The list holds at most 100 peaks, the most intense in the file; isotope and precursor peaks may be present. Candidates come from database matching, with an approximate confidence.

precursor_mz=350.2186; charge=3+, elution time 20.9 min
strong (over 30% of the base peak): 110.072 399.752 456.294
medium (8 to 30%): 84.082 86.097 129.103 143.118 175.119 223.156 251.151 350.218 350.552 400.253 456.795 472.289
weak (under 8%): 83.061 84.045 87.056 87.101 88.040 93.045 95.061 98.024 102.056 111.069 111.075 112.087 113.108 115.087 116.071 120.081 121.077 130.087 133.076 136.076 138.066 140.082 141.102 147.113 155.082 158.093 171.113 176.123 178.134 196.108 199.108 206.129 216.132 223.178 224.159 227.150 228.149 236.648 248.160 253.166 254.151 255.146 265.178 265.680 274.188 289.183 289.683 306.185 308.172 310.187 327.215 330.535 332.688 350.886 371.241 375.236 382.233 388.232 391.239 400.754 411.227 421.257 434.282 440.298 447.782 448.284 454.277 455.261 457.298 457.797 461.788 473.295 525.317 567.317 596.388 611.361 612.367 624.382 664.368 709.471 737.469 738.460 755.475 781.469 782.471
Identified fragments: 175.119 -> y1, 274.188 -> y2, 371.241 -> y3, 399.752 -> y6++, 456.294 -> y7++, 251.151 -> b2, 388.232 -> b6++, 158.093 -> y1-NH3, 781.469 -> y6-NH3, 391.239 -> y6-NH3++, 447.782 -> y7-NH3++, 223.156 -> a2, 350.218 -> precursor+++, 525.317 -> internal WKLP, 84.082 -> imm K-NH3, 86.097 -> imm L/I, 110.072 -> imm H, 112.087 -> imm R-NH3, 87.101 -> imm L/I isotope, 111.075 -> imm H isotope, 176.123 -> y1 isotope, 224.159 -> a2 isotope, 350.552 -> precursor+++ isotope, 350.886 -> precursor+++ 2nd isotope, 400.253 -> y6++ isotope, 400.754 -> y6++ 2nd isotope, 448.284 -> y7-NH3++ isotope, 456.795 -> y7++ isotope, 457.298 -> y7++ 2nd isotope, 457.797 -> y7++ 3rd isotope, 782.471 -> y6-NH3 isotope
Peptide matches:
* HLWKLPVR 55%

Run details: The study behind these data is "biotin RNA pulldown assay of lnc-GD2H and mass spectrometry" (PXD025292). Source organism: Mus musculus. Proteins were cut into peptides with trypsin. Source instrument: Q Exactive.